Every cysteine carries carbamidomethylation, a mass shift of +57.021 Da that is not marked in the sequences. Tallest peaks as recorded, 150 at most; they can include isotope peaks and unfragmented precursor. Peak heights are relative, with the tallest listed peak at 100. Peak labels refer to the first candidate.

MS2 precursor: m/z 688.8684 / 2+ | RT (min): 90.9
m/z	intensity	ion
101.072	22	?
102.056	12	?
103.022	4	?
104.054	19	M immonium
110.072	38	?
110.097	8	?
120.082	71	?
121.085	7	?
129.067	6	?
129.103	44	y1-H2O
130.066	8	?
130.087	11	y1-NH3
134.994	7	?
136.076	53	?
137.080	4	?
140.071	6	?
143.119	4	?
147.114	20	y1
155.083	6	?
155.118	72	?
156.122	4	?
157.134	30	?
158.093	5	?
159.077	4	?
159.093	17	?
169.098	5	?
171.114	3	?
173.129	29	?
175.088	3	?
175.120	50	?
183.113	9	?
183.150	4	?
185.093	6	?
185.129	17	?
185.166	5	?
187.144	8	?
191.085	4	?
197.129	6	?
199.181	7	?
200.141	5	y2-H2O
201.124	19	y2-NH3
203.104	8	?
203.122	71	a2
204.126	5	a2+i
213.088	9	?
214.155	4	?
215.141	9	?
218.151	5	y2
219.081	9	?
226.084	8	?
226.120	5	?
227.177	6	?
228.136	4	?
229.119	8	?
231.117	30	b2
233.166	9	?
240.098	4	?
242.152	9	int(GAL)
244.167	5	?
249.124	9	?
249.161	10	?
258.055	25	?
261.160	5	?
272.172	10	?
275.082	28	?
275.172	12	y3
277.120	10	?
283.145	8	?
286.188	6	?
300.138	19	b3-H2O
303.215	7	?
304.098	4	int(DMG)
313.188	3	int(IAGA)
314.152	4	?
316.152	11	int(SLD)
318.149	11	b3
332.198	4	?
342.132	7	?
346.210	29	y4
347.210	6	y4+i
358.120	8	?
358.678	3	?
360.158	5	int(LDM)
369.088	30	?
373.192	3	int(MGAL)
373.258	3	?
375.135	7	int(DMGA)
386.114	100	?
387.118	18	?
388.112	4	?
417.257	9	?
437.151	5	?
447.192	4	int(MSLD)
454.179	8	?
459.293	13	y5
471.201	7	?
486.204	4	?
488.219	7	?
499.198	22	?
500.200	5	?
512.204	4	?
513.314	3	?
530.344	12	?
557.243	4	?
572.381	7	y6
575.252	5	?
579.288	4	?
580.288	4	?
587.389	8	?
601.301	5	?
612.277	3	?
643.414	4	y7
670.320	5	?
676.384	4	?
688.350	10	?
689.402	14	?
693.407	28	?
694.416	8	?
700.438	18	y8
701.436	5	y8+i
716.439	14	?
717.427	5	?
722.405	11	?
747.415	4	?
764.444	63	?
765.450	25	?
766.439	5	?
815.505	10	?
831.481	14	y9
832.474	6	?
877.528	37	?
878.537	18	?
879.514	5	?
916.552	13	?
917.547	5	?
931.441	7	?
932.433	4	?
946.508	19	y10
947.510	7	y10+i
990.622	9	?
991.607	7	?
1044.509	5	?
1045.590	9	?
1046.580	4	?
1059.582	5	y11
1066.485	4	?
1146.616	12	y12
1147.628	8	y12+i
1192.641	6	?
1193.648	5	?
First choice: VMSLDMGALIAGAK (prob. 0.99)
Monoisotopic mass: 1375.7203 Da
Precursor error: +1.4 ppm
Matched intensity: 25%
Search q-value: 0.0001
Protein: Chaperone protein ClpB (clpB, Q1PWY3)
Protein positions: 240-253
Stretches of unproven order: V1-M2

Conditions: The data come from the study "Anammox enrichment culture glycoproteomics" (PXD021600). Organisms in this study: Candidatus Kuenenia stuttgartensis and Candidatus Brocadia sapporoensis. Sample details: material: enrichment culture biomass. The sample was digested using trypsin. The measurements used Q Exactive as the mass spectrometer and HCD for fragmentation.